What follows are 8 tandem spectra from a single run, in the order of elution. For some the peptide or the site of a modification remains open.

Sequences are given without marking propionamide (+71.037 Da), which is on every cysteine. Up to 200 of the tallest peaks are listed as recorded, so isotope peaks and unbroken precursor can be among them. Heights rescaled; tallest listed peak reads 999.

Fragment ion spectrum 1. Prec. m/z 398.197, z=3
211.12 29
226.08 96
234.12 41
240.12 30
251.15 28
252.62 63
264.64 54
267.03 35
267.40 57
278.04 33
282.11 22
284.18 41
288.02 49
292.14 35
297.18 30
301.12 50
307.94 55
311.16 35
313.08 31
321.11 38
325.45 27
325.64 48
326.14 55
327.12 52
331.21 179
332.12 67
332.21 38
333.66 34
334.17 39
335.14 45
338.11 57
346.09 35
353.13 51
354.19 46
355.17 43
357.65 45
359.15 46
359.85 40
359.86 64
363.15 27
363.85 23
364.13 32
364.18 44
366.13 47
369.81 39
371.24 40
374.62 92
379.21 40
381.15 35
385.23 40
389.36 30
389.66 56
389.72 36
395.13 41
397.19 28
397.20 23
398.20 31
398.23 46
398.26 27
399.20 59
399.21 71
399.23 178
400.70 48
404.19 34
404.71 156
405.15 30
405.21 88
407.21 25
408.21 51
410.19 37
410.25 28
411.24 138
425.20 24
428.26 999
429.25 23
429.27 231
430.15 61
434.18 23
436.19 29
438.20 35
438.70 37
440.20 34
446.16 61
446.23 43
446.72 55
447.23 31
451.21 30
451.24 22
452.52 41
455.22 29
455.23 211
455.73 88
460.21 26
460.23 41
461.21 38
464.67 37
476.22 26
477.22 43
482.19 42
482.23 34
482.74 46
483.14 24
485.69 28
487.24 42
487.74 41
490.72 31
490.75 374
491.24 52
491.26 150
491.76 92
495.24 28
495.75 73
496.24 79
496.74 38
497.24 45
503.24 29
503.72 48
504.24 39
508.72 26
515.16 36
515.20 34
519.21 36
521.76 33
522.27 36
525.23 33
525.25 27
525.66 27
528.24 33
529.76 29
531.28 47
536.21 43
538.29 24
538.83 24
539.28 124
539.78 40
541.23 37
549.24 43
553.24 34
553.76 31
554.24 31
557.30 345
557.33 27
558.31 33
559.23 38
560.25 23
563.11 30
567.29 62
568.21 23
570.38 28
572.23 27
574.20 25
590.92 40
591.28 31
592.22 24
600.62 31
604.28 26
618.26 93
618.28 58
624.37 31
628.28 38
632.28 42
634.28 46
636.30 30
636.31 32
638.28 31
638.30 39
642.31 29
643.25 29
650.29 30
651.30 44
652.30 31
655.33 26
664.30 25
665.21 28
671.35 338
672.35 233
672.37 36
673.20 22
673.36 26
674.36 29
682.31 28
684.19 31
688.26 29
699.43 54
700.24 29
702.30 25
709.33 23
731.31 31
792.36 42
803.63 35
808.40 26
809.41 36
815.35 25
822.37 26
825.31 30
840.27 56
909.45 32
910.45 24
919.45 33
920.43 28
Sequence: DPATHNEPGVR
Posterior probability: 0.99
From protein: Septin-11 (SEPTIN11, Q9NVA2)
Identified fragments: 331.21 [y3], 381.15 [HNE internal], 398.20 [precursor^3], 404.71 [y7^2], 405.21 [y7^2 13C], 410.25 [y4-18], 411.24 [y4-17], 428.26 [y4], 429.27 [y4 13C], 446.23 [y8-18^2], 446.72 [y8-17^2], 447.23 [y8-17^2 13C], 455.23 [y8^2], 455.73 [y8^2 13C], 460.21 [b9^2], 482.23 [y9-17^2], 490.75 [y9^2], 539.28 [y10^2], 539.78 [y10^2 13C], 557.30 [y5], 558.31 [y5 13C], 618.26 [b6-18], 650.29 [PATHNE internal], 671.35 [y6], 672.35 [y6 13C], 808.40 [y7], 909.45 [y8], 910.45 [y8 13C]

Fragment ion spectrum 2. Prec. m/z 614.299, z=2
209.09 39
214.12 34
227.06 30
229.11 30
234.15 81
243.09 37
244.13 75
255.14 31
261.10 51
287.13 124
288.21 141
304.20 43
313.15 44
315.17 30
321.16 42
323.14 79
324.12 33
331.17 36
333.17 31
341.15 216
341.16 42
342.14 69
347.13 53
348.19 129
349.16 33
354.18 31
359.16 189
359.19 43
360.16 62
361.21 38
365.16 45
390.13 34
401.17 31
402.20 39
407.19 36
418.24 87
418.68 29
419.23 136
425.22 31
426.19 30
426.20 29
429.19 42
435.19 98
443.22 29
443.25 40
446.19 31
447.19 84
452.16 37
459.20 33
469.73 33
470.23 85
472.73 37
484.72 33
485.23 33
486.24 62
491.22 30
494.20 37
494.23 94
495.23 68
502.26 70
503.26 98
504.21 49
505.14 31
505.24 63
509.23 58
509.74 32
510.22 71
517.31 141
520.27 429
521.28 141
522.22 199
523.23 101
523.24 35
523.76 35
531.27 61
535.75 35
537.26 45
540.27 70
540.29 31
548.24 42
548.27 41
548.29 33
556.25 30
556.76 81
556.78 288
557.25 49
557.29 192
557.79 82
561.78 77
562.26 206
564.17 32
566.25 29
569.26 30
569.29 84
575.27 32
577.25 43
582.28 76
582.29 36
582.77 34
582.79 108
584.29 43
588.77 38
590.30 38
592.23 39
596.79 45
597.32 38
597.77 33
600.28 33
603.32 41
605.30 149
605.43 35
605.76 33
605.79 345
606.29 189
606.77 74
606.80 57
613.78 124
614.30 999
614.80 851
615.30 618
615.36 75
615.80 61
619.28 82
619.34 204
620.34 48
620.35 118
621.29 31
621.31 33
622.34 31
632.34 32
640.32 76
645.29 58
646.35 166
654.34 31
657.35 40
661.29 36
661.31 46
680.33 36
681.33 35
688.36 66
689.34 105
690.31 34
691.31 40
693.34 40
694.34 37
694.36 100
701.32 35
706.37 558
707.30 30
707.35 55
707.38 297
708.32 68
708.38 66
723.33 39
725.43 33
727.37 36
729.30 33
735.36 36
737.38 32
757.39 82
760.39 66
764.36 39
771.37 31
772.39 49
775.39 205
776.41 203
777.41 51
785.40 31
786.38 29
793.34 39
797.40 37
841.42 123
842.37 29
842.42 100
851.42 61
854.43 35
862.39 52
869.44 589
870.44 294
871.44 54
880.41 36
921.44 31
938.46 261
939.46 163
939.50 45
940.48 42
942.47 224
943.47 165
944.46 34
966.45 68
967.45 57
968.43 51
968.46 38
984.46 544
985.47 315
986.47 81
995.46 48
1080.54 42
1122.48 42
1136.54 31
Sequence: DKDYSVTANSK
Posterior probability: 0.99
From protein: L-lactate dehydrogenase B chain (LDHB, P07195)
Identified fragments: 234.15 [y2], 244.13 [b2], 331.17 [a3], 341.15 [b3-18], 342.14 [b3-17], 348.19 [y3], 359.16 [b3], 359.19 [SVTA internal], 360.16 [b3 13C], 402.20 [y4-17], 419.23 [y4], 494.23 [a4], 502.26 [y5-18], 504.21 [b4-18], 520.27 [y5], 521.28 [y5 13C], 522.22 [b4], 523.23 [b4 13C], 548.27 [y10-17^2], 556.78 [y10^2], 557.29 [y10^2 13C], 557.79 [y10^2 13C2], 592.23 [b5-17], 605.30 [precursor-18^2], 605.79 [precursor-17^2], 606.29 [precursor-17^2 13C], 614.30 [precursor^2], 614.80 [precursor^2 13C], 615.30 [precursor^2 13C2], 615.80 [precursor^2 13C3], 619.34 [y6], 620.35 [y6 13C], 680.33 [a6], 688.36 [y7-18], 689.34 [y7-17], 690.31 [b6-18], 691.31 [b6-17], 706.37 [y7], 707.38 [y7 13C], 708.32 [b6], 708.38 [y7 13C2], 851.42 [y8-18], 862.39 [b8-18], 869.44 [y8], 870.44 [y8 13C], 871.44 [y8 13C2], 880.41 [b8], 966.45 [y9-18], 967.45 [y9-18 13C], 968.46 [y9-18 13C2], 984.46 [y9], 985.47 [y9 13C], 986.47 [y9 13C2]

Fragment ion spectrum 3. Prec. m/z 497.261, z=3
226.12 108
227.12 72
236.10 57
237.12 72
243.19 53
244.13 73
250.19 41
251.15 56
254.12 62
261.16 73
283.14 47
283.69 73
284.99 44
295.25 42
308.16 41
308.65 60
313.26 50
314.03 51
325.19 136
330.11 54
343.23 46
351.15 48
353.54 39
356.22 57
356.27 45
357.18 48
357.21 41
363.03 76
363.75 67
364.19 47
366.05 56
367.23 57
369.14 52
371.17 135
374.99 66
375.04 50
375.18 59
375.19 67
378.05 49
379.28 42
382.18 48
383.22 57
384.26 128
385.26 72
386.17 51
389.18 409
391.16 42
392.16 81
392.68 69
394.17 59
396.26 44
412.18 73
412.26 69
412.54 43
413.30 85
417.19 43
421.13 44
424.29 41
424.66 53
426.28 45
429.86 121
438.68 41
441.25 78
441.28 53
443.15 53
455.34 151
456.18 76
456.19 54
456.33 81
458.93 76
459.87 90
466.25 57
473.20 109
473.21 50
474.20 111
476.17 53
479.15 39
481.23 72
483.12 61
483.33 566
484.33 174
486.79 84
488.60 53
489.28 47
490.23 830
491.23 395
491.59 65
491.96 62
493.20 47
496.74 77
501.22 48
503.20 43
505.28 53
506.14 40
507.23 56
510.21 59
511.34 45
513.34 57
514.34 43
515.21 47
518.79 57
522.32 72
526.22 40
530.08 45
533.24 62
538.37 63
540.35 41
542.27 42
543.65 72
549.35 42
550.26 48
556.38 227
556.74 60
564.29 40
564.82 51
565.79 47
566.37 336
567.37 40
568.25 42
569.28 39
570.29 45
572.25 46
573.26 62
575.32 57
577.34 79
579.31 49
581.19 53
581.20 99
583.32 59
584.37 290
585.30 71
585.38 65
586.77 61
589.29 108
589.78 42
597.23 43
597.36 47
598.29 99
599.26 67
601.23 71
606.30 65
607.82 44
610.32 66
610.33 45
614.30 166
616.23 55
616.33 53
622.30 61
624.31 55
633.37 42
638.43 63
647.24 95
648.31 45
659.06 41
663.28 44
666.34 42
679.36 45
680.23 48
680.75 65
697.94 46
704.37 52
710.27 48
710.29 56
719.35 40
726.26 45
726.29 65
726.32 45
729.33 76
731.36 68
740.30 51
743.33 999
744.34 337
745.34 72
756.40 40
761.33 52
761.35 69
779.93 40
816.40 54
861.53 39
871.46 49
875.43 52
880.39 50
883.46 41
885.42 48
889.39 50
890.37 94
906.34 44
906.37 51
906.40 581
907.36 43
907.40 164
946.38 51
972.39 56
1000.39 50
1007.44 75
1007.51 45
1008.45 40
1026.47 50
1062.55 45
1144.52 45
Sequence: KLAAVTYN[-17.0265]GVDNNK
Posterior probability: 0.75
Alternative assignments: something else, 0.25
Identified fragments: 244.13 [y2-17], 261.16 [y2], 283.69 [b6-18^2], 356.27 [a4], 367.23 [b4-17], 369.14 [N[-17.0265]GVD internal], 375.19 [y3], 384.26 [b4], 385.26 [b4 13C], 386.17 [GVDN internal], 455.34 [a5], 473.20 [y4-17], 483.33 [b5], 484.33 [b5 13C], 490.23 [y4], 491.23 [y4 13C], 556.38 [a6], 566.37 [b6-18], 567.37 [b6-18 13C], 584.37 [b6], 585.38 [b6 13C], 589.29 [y5], 606.30 [b12-18^2], 743.33 [y7], 744.34 [y7 13C], 745.34 [y7 13C2], 883.46 [b9-18], 906.40 [y8], 907.40 [y8 13C], 1007.44 [y9], 1008.45 [y9 13C]

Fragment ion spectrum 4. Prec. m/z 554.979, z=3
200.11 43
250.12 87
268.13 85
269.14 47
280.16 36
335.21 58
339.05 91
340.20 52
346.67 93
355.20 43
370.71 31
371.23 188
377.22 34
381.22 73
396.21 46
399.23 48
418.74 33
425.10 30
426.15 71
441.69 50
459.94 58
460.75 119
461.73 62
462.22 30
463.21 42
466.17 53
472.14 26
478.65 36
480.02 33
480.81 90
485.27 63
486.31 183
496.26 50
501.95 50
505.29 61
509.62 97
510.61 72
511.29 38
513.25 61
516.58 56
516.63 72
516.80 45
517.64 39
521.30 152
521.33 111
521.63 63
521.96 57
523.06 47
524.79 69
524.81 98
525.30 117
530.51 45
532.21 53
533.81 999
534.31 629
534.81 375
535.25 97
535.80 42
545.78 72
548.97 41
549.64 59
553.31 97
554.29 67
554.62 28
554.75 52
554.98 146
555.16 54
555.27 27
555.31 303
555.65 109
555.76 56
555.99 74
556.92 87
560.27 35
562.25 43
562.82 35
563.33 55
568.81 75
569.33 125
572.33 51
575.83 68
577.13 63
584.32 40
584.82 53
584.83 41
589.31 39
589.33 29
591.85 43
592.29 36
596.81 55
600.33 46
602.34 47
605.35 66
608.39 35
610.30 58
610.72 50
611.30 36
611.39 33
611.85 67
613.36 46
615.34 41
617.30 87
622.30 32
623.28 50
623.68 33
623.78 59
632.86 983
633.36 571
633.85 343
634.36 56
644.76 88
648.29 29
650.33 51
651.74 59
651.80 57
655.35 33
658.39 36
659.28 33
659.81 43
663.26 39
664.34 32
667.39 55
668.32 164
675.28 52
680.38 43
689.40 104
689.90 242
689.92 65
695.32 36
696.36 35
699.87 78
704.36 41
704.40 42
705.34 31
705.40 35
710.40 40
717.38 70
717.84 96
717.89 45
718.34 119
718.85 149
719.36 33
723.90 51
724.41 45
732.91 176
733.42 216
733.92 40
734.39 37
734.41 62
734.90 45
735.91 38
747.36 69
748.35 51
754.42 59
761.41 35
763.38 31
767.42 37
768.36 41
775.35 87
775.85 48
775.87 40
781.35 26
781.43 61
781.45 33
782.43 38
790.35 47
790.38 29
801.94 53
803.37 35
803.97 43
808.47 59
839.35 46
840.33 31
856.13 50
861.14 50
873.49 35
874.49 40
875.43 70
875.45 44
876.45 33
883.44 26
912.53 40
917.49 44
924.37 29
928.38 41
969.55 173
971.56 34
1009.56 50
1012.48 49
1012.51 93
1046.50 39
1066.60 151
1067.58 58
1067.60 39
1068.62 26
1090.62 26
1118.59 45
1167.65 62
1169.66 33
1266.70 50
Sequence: TPSLPTPPTREPK[+114.0429]K
Posterior probability: 0.80
Alternative assignments: TPSLPTPPTREPKK[+114.0429], 0.10
The doubt is over which residue is modified.
From protein: Microtubule-associated protein tau (MAPT, P10636)
Identified fragments for the first candidate: 268.13 [b3-18], 371.23 [a4], 377.22 [y5-18^2], 381.22 [b4-18], 399.23 [b4], 485.27 [y7^2], 486.31 [y3], 521.30 [y13^3], 521.63 [y13^3 13C], 521.96 [y13^3 13C2], 524.79 [b10^2], 525.30 [y8-17^2], 533.81 [y8^2], 534.31 [y8^2 13C], 534.81 [y8^2 13C2], 548.97 [precursor-18^3], 554.98 [precursor^3], 575.83 [y9-17^2], 584.32 [y9^2], 584.82 [y9^2 13C], 589.31 [b11^2], 615.34 [y4], 632.86 [y10^2], 633.36 [y10^2 13C], 633.85 [y10^2 13C2], 634.36 [y10^2 13C3], 680.38 [y11-18^2], 689.40 [y11^2], 723.90 [y12-18^2], 724.41 [y12-17^2], 732.91 [y12^2], 733.42 [y12^2 13C], 733.92 [y12^2 13C2], 734.41 [y12^2 13C3], 754.42 [y5-17], 781.43 [y13^2], 969.55 [y7], 1066.60 [y8], 1067.60 [y8 13C], 1167.65 [y9]

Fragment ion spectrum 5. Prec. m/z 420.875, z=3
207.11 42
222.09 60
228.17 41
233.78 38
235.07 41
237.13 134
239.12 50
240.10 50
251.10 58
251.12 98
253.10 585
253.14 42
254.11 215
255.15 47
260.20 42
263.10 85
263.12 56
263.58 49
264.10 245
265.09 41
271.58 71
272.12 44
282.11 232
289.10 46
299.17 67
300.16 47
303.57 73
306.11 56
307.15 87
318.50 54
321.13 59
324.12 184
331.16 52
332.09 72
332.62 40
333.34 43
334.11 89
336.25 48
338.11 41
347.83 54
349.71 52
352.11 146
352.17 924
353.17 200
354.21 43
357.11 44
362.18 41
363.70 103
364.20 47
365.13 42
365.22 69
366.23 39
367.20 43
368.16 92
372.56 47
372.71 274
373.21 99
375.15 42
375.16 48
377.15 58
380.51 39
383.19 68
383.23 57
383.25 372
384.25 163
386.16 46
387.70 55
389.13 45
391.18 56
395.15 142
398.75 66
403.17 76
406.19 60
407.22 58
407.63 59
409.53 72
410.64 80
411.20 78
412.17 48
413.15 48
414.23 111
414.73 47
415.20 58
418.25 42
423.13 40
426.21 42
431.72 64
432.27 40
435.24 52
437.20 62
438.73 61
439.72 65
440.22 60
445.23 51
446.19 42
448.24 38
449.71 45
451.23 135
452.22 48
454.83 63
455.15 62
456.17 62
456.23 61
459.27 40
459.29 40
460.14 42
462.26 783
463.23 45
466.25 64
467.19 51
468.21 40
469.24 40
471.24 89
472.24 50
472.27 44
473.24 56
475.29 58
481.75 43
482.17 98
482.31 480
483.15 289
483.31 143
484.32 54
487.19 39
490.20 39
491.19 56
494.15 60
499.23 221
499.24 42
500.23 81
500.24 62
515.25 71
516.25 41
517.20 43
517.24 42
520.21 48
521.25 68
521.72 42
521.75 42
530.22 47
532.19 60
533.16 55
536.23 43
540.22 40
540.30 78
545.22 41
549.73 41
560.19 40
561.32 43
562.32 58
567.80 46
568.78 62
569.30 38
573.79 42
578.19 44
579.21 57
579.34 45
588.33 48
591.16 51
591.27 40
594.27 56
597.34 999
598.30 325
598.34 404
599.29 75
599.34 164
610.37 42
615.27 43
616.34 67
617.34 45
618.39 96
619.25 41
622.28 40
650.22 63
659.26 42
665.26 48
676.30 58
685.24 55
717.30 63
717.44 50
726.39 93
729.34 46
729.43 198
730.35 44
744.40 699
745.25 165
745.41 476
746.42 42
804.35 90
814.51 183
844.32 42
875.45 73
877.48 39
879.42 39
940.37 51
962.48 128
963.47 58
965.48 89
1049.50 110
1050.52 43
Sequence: NPSSMFDVHVK
Posterior probability: 0.99
From protein: Glycogen phosphorylase, brain form (PYGB, P11216)
Identified fragments: 254.11 [PSS-18 internal], 272.12 [PSS internal], 282.11 [b3-17], 299.17 [y5^2], 363.70 [y6-18^2], 364.20 [y6-17^2], 368.16 [b4-18], 372.71 [y6^2], 373.21 [y6^2 13C], 383.25 [y3], 384.25 [y3 13C], 403.17 [PSSM internal], 415.20 [precursor-17^3], 451.23 [DVHV internal], 481.75 [y8^2], 482.31 [y4], 483.31 [y4 13C], 484.32 [y4 13C2], 499.23 [FDVH internal], 573.79 [y10^2], 597.34 [y5], 598.34 [y5 13C], 599.34 [y5 13C2], 665.26 [PSSMFD internal], 726.39 [y6-18], 744.40 [y6], 745.41 [y6 13C], 875.45 [y7], 962.48 [y8], 963.47 [y8 13C], 1049.50 [y9]

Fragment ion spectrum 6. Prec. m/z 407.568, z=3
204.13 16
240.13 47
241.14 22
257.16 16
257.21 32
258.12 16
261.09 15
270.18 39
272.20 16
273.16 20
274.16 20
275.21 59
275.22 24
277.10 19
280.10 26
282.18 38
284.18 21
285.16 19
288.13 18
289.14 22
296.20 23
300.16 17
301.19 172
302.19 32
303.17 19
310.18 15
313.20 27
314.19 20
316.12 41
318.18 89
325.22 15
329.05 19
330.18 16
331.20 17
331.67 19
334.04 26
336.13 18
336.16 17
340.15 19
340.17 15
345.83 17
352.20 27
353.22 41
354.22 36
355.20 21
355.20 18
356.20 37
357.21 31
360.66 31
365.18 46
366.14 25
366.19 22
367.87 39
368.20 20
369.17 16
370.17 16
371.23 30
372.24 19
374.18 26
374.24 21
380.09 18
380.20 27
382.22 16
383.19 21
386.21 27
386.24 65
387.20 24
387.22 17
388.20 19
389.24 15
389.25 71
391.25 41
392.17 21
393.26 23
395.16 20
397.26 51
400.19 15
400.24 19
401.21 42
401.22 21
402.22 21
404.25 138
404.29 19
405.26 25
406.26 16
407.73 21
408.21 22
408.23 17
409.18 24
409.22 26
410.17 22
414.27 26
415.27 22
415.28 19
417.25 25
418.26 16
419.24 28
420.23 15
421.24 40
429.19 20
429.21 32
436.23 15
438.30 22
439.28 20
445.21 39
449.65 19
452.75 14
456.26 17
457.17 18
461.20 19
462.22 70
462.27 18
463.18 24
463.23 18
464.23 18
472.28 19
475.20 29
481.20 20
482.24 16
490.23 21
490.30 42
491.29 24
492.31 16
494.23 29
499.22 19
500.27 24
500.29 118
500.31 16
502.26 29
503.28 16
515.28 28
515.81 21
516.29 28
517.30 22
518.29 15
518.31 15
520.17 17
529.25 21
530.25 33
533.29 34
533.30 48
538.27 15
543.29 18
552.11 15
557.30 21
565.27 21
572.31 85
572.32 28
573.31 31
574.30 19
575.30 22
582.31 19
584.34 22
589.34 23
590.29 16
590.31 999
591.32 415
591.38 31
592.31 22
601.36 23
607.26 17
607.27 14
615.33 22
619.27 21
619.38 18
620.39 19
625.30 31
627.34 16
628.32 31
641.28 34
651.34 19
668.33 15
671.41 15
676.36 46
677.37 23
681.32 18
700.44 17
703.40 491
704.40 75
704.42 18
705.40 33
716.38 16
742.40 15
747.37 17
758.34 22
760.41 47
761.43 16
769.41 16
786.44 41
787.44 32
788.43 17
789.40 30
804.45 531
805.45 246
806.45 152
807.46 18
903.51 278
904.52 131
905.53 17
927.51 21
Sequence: FGIVTIGEEKK
Posterior probability: 0.99
From protein: Neuronal membrane glycoprotein M6-a (GPM6A, P51674)
Identified fragments: 270.18 [GIV internal], 275.21 [y2], 300.16 [IGE internal], 318.18 [b3], 352.20 [y6^2], 371.23 [GIVT internal], 386.24 [y3-18], 387.22 [y3-17], 389.25 [a4], 401.21 [TIGE internal], 404.25 [y3], 405.26 [y3 13C], 417.25 [b4], 429.19 [IGEE internal], 490.30 [a5], 500.29 [b5-18], 515.28 [y4-18], 518.29 [b5], 533.29 [y4], 572.31 [y5-18], 573.31 [y5-18 13C], 590.31 [y5], 591.32 [y5 13C], 703.40 [y6], 704.40 [y6 13C], 705.40 [y6 13C2], 786.44 [y7-18], 787.44 [y7-18 13C], 804.45 [y7], 805.45 [y7 13C], 806.45 [y7 13C2], 807.46 [y7 13C3], 903.51 [y8], 904.52 [y8 13C], 905.53 [y8 13C2]

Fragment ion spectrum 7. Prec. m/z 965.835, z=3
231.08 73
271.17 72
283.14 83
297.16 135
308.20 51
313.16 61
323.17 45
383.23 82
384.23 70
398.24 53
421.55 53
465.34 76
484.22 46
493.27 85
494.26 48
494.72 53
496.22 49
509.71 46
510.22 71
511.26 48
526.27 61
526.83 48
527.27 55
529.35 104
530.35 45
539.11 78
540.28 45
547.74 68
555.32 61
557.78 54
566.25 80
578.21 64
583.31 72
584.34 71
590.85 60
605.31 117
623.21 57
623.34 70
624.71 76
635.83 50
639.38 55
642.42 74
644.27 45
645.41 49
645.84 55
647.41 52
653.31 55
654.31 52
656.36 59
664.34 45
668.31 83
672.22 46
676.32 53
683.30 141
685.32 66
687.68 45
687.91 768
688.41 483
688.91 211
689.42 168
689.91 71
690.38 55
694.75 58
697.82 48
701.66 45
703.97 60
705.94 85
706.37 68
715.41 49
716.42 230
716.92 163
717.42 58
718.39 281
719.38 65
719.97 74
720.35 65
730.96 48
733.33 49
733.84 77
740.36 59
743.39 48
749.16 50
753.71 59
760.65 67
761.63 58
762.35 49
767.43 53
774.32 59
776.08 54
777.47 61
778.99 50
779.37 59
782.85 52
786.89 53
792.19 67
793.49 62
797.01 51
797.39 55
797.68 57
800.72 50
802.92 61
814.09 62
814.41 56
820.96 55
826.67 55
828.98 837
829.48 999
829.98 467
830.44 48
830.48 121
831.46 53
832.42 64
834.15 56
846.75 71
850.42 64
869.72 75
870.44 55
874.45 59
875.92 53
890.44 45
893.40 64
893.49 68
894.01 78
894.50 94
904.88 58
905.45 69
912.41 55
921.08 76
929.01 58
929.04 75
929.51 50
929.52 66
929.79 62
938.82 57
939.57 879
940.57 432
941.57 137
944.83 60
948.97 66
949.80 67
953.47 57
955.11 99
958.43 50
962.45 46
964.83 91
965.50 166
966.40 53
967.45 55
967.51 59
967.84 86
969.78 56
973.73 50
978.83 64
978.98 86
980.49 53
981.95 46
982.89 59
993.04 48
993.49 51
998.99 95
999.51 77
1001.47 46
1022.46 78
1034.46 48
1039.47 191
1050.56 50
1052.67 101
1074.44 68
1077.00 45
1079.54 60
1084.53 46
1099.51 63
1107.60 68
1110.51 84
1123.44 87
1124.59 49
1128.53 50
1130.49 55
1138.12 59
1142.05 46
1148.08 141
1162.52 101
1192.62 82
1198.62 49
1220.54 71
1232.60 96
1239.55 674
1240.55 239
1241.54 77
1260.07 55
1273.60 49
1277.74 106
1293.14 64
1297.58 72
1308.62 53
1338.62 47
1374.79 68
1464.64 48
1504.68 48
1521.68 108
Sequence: EQEPAQLN[+0.9840]GAAEPGAGPPQLPEALLLQR
Posterior probability: 0.85
Alternative assignments: something else, 0.15
From protein: Alpha-1-syntrophin (SNTA1, Q13424)
Identified fragments: 283.14 [PGAG internal], 297.16 [PAQ internal], 323.17 [PPQ internal], 526.83 [y9^2], 529.35 [y4], 590.85 [y10^2], 639.38 [y11^2], 642.42 [y5], 683.30 [b6], 687.91 [y12^2], 688.41 [y12^2 13C], 688.91 [y12^2 13C2], 689.42 [y12^2 13C3], 716.42 [y13^2], 779.37 [b7-17], 828.98 [y16^2], 829.48 [y16^2 13C], 829.98 [y16^2 13C2], 830.48 [y16^2 13C3], 893.40 [b8-18], 893.49 [y17^2], 929.01 [y18^2], 929.51 [y18^2 13C], 929.52 [y18^2 13C], 939.57 [y8], 940.57 [y8 13C], 941.57 [y8 13C2], 993.04 [y20^2], 1022.46 [b10-17], 1039.47 [b10], 1050.56 [y21^2], 1110.51 [b11], 1239.55 [b12], 1240.55 [b12 13C], 1277.74 [y11], 1374.79 [y12], 1464.64 [b15], 1504.68 [b16-17], 1521.68 [b16]

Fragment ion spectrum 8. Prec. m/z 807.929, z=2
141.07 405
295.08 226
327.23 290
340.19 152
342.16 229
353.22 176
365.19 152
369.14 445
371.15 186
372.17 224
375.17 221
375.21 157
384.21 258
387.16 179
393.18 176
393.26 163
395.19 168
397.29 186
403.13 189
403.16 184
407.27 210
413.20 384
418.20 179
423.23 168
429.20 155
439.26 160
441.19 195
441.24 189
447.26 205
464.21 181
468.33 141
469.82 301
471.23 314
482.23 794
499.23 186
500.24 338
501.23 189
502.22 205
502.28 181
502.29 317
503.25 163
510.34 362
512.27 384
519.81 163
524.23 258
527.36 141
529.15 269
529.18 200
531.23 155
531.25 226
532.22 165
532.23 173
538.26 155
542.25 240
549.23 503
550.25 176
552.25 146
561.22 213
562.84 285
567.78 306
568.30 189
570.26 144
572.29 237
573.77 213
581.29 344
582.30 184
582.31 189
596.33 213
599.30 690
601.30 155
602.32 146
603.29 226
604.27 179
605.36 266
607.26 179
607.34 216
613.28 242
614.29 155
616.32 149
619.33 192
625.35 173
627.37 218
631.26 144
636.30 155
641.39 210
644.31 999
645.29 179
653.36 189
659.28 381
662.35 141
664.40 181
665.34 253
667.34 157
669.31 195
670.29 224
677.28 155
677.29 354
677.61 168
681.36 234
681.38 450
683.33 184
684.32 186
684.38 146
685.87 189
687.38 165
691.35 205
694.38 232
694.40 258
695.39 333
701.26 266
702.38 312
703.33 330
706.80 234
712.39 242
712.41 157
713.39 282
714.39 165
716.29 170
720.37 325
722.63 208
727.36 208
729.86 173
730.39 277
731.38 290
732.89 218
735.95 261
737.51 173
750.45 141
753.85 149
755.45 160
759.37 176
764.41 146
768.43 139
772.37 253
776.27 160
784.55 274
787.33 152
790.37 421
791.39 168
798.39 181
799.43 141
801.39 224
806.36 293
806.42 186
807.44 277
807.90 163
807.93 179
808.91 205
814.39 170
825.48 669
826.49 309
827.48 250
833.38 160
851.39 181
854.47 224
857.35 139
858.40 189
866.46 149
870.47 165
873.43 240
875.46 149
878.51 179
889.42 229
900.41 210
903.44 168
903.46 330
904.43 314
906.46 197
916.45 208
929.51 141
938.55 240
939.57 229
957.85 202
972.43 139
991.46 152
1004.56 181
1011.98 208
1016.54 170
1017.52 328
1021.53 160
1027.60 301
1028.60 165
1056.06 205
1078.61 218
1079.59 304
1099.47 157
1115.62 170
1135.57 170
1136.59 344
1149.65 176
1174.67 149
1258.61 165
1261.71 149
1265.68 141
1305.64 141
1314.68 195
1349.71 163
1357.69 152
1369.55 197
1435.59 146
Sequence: SDPSIVLLLQCDIQ
Posterior probability: 0.90
From protein: Visinin-like protein 1 (VSNL1, P62760)
Identified fragments: 369.14 [b4-18], 413.20 [DPSI internal], 482.23 [b5-18], 500.24 [b5], 531.23 [y4-18], 549.23 [y4], 581.29 [b6-18], 582.30 [b6-18 13C], 599.30 [b6], 659.28 [y5-18], 677.29 [y5], 694.38 [b7-18], 712.39 [b7], 772.37 [y6-18], 790.37 [y6], 791.39 [y6 13C], 825.48 [b8], 826.49 [b8 13C], 827.48 [b8 13C2], 903.46 [y7], 938.55 [b9], 939.57 [b9 13C], 1016.54 [y8], 1115.62 [y9]

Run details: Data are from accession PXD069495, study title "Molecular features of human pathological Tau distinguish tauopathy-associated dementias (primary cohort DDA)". Sample species: Homo sapiens. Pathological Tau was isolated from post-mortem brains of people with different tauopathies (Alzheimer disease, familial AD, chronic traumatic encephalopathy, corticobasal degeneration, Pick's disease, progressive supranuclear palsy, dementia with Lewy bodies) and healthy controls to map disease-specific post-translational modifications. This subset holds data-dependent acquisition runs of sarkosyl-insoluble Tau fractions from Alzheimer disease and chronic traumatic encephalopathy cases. Proteins were proteolysed with trypsin. Source instrument: timsTOF Pro.